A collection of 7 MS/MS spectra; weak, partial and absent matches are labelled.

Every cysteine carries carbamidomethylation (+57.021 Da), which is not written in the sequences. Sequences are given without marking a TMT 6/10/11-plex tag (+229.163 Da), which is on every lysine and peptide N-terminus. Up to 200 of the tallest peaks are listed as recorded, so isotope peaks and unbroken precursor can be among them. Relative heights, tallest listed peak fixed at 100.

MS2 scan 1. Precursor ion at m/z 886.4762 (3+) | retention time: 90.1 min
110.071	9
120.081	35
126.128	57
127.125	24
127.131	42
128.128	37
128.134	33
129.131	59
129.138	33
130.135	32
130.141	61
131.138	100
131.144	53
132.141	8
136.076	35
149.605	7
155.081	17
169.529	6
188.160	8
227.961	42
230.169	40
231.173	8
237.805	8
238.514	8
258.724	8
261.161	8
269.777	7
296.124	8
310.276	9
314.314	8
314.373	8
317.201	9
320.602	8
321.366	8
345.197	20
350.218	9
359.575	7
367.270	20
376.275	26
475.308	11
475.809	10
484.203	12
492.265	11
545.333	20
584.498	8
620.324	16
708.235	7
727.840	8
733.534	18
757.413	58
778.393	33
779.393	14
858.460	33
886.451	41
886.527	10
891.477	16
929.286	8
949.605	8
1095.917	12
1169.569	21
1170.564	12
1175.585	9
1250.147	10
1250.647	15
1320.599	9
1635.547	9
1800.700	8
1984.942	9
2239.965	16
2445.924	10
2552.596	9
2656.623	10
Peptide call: no peptide assigned

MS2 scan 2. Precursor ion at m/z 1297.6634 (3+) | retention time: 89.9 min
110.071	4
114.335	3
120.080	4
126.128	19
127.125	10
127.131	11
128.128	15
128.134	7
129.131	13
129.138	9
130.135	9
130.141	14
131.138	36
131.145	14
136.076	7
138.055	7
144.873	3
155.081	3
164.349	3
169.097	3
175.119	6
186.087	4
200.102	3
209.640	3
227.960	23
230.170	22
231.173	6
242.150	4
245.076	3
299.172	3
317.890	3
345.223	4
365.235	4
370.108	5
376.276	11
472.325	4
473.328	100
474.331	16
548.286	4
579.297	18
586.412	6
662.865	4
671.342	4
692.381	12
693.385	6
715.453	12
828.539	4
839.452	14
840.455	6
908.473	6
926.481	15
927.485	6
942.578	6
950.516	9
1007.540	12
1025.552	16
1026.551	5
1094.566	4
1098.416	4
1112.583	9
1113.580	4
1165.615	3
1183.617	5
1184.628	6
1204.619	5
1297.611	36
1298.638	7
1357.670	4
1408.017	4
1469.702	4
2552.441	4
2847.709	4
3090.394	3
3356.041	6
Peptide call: no confident match

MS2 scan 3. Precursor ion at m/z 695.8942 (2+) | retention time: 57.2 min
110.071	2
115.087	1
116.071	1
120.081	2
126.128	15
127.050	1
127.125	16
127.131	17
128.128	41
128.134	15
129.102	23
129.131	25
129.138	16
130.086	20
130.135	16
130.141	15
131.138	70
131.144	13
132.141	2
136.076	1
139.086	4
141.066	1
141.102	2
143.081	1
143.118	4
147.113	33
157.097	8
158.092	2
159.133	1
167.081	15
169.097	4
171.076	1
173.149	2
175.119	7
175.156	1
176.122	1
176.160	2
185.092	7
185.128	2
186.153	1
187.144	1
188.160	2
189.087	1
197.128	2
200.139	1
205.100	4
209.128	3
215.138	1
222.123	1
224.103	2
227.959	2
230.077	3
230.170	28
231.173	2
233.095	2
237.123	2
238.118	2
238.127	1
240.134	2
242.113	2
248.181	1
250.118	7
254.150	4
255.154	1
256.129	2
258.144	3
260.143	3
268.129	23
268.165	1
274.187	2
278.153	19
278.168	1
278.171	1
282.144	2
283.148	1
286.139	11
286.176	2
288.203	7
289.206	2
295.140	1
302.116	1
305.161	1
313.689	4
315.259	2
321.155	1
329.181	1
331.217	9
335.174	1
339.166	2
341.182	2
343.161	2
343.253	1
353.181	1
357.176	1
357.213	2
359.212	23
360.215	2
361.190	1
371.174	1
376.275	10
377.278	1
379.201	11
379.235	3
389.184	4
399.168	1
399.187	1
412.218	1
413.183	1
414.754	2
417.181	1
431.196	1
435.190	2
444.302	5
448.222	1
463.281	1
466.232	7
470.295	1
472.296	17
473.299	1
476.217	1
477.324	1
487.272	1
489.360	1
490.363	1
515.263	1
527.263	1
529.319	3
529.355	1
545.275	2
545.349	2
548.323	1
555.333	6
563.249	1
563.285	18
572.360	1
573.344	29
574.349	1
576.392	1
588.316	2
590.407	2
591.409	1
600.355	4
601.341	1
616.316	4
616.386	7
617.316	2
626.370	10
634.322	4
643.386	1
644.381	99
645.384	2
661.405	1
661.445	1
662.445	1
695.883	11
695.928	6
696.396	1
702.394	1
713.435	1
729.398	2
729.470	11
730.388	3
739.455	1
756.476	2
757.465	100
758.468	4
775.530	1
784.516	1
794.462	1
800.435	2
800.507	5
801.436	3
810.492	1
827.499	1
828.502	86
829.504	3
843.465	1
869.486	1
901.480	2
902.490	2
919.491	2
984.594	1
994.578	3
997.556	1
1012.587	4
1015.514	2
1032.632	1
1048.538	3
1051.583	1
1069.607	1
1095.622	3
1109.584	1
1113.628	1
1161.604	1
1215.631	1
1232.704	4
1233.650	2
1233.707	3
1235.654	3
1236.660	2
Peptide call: none found

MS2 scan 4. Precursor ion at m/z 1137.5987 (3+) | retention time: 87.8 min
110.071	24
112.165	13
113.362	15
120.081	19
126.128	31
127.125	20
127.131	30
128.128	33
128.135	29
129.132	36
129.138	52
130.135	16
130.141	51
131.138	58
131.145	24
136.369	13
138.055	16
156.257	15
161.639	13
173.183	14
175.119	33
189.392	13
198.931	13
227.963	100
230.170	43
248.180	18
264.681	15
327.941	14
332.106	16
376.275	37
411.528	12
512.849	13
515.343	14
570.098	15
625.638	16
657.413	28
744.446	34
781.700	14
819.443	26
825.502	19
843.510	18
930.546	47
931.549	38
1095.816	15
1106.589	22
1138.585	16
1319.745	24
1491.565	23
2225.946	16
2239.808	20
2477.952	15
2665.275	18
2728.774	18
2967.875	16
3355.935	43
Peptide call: LATAASVSPLSNCQFCGVVISSIADEQK
Probability: 90%
Elemental formula: C141[13C]8H246N36[15N]2O48S2
Share of listed intensity explained: 53%
Backbone bonds with an ion: 8 of 27
Protein match: Probable histone-arginine methyltransferase CARMER (Art4, Q9VH48)
Protein's organism: Drosophila melanogaster
Ions assigned: 376.275 y1 +K, 819.443 y5, 1106.589 y8 +SSI, 515.343 b3 +LAT, 657.413 b5 +AA, 744.446 b6 +S, 843.510 b7 +V, 930.546 b8 +S, 825.502 b7-H2O, 120.081 imm. F, 230.170 tag ion, 126.128 reporter, 127.125 reporter, 127.131 reporter, 128.128 reporter, 128.135 reporter, 129.132 reporter, 129.138 reporter, 130.135 reporter, 130.141 reporter, 131.138 reporter, 131.145 reporter, 931.549 b8+i

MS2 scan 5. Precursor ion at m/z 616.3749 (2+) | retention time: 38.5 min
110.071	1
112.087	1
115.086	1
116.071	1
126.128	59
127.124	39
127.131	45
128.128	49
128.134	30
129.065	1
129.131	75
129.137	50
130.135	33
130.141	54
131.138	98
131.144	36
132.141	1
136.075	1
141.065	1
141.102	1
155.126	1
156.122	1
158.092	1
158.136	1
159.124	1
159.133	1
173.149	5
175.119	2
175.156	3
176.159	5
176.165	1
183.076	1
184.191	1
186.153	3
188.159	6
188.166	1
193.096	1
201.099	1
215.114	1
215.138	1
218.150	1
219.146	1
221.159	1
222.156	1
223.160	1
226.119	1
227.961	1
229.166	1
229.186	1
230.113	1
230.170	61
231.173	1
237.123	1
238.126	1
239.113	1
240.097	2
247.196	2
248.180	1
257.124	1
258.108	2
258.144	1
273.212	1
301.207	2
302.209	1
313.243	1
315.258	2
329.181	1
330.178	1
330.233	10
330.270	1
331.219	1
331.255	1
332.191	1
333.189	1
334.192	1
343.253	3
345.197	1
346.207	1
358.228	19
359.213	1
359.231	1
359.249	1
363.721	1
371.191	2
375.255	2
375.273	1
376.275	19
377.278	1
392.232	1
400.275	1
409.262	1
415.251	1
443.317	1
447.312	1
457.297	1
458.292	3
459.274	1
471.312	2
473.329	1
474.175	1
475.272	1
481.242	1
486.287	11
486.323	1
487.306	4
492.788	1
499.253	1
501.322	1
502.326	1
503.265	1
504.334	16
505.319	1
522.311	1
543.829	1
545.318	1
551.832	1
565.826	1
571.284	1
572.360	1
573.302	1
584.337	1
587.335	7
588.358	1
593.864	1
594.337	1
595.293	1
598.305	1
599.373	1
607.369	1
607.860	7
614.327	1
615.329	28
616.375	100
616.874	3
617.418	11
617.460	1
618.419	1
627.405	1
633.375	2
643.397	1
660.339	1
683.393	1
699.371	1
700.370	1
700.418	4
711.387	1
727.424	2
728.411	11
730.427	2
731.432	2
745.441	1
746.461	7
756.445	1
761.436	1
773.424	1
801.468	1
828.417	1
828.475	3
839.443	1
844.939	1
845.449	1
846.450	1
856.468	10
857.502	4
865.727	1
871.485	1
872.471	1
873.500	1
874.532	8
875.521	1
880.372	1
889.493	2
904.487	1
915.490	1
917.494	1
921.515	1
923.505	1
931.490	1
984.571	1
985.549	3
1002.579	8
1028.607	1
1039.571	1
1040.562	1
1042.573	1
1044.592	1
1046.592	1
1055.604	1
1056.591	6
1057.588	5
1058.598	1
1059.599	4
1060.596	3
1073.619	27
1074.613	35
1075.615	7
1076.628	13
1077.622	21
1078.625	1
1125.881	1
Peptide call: IQAGEQK
Probability: 45%
Ions assigned: 376.275 y1 +K, 504.334 y2 +Q, 633.375 y3 +E, 761.436 y5 +AG, 889.493 y6 +Q, 343.253 b1 +I, 471.312 b2 +Q, 599.373 b4 +AG, 728.411 b5 +E, 856.468 b6 +Q, 359.249 y1-NH3, 486.323 y2-H2O, 487.306 y2-NH3, 871.485 y6-H2O, 872.471 y6-NH3, 711.387 b5-NH3, 839.443 b6-NH3, 315.258 a1, 443.317 a2, 700.418 a5, 828.475 a6, 607.369 parent-H2O²⁺, 607.860 parent-NH3²⁺, 616.375 parent²⁺, 240.097 internal-AGE-H2O, 257.124 internal-QAG, 258.108 internal-AGE, 230.170 tag ion, 126.128 reporter, 127.124 reporter, 127.131 reporter, 128.128 reporter, 128.134 reporter, 129.131 reporter, 129.137 reporter, 130.135 reporter, 130.141 reporter, 131.138 reporter, 131.144 reporter, 132.141 reporter+i, 231.173 tag ion+i, 377.278 y1+i, 616.874 parent²⁺+i

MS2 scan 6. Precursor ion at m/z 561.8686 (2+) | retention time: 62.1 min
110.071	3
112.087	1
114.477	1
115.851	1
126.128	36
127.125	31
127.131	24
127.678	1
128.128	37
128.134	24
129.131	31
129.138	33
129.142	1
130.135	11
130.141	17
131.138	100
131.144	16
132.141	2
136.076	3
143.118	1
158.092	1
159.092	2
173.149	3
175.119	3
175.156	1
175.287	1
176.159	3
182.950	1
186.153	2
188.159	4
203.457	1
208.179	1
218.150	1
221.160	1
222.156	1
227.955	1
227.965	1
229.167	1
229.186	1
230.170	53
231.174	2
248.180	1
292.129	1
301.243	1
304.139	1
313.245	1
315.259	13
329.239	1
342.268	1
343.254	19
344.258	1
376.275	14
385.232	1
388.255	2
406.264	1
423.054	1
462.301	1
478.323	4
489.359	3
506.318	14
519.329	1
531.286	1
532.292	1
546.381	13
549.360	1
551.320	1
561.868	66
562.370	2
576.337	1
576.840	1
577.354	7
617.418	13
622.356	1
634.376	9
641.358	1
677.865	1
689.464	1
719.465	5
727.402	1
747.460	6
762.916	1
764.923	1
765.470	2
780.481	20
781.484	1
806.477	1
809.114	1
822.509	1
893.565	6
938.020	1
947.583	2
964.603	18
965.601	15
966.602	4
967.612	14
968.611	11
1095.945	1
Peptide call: none found

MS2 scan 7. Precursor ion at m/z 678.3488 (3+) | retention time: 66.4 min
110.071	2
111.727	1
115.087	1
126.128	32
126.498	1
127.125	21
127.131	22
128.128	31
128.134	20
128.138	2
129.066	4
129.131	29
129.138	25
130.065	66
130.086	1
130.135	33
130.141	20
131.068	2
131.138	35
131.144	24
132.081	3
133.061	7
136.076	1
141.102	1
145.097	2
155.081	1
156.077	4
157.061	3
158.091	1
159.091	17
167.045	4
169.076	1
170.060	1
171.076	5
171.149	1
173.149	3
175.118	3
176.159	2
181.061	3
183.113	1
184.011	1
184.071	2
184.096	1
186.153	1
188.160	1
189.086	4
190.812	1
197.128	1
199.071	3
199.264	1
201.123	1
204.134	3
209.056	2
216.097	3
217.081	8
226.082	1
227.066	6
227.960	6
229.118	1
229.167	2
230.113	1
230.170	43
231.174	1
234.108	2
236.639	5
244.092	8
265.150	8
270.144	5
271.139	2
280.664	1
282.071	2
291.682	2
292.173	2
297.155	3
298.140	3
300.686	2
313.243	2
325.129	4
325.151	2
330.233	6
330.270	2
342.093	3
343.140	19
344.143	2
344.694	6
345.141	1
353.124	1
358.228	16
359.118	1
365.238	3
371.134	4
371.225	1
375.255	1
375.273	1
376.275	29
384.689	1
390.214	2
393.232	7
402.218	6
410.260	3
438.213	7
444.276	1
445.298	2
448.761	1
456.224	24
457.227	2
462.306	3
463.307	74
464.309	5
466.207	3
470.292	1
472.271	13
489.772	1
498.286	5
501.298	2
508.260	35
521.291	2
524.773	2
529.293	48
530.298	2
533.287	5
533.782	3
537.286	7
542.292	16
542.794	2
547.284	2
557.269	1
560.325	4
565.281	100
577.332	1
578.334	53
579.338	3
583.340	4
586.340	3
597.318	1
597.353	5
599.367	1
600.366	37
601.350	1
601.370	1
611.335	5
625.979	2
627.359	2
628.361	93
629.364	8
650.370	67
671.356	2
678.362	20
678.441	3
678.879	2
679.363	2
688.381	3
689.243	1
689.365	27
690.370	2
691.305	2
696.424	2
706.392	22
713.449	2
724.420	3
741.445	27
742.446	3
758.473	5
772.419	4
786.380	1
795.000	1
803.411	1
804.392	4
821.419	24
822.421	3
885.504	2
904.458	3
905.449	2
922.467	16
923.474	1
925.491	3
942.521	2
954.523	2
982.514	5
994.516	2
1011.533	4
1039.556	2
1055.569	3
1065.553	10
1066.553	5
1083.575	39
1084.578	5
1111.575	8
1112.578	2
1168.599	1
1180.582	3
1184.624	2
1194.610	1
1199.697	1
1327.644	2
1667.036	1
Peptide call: unassigned

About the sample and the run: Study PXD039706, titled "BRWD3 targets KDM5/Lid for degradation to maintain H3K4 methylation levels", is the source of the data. The biological source of the sample is Drosophila melanogaster. Recorded for this sample: material: embryos; time: 18-24 h after egg laying; extract: anti-HA immunoprecipitation; mixed conditions: BRWD3-HA IP and Oregon-R control IP, 3 replicates each. Proteolysis was carried out with trypsin. Spectra were acquired by HCD fragmentation; the instrument was Orbitrap Fusion.